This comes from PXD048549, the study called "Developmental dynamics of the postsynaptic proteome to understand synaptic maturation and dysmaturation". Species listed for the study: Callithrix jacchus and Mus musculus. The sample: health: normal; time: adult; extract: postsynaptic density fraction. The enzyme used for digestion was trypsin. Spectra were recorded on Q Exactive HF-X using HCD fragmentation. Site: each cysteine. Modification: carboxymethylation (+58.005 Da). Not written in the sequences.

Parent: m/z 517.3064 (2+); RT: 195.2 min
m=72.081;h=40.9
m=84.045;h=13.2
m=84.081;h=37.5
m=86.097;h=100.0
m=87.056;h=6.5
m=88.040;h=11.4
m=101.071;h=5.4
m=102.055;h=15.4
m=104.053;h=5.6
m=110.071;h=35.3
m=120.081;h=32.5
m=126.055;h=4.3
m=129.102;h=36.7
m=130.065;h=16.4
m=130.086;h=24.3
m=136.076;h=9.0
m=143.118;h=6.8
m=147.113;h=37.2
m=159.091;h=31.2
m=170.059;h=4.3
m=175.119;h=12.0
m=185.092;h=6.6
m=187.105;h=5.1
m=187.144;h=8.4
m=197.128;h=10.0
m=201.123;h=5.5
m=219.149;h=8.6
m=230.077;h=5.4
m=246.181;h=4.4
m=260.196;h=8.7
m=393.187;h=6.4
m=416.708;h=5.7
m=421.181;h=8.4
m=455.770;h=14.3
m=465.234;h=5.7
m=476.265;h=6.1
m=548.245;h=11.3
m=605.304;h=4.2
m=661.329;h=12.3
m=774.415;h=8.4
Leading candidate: (-17.03)-QIGEHLLLK
Estimated confidence: 75%
Next best: anything else, 25%
Ions assigned: immonium L/I at 86.10, immonium K-NH3 at 84.08, y1 at 147.11, y1-H2O at 129.10, immonium H at 110.07, y1-NH3 at 130.09, immonium E at 102.06, a1 at 84.05, b6 at 661.33, b5 at 548.25, a2 at 197.13, y2 at 260.20, b7 at 774.42, immonium Q at 101.07